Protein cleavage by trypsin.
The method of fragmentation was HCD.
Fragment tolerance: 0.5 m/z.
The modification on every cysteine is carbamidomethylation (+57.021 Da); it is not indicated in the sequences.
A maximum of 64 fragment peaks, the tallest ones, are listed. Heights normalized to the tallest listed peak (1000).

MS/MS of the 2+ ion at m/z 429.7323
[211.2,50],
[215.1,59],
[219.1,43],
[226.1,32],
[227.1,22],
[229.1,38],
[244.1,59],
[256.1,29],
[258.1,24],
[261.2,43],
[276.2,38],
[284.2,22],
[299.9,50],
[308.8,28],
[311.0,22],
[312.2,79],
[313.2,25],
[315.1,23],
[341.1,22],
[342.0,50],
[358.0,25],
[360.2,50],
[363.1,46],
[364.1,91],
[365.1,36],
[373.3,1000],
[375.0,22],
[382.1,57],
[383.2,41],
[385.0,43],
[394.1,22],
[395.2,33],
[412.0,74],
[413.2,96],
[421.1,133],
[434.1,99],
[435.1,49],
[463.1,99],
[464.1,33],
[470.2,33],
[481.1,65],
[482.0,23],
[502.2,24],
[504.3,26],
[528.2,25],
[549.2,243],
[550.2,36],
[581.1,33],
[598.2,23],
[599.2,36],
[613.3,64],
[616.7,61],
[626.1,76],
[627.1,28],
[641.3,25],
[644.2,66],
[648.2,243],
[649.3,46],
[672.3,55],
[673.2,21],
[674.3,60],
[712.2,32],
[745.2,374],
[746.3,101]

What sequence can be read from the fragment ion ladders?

Charge 2+ and m/z 429.7323 put the neutral mass of the precursor at 857.450 Da.

Reading from the C-terminal end, the y series starts at water plus a proton (19.018):
y? 363.1: +344.1 = an unread stretch
y? 434.1: +71.0 = A
y? 549.2: +115.1 = D
y? 648.2: +99.0 = V
y? 745.2: +97.0 = P
Beyond the last y ion, up to the whole peptide (MH+): 113.3 = L/I

b series, read from the N-terminus, beginning at a proton (1.007):
b2 211.2: +210.2 = a gap consistent with L/I + P
b? 712.2: +501.0 = an unread stretch
From: last b ion; to: whole peptide (MH+ - H2O); difference: 128.2 = K/Q

From b 712.2, y 363.1 and the neutral mass: 215.8 = a gap consistent with D + T, or E + S

Reading, N- to C-terminus: LPVDA[gap 215.8](K/Q) (unresolved stretches are given as masses). Any L could be I.

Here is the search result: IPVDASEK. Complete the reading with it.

Gap 215.8 -> SE (216.075)
Peptide mass: 857.449 Da (calculated).

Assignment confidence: confident
Annotation: b2 = 211.2, y3 = 363.1, y7-H2O^2 = 364.1, y7^2 = 373.3, y4 = 434.1, y5 = 549.2, y5 iso1 = 550.2, y6 = 648.2, y6 iso1 = 649.3, b7 = 712.2, y7 = 745.2, y7 iso1 = 746.3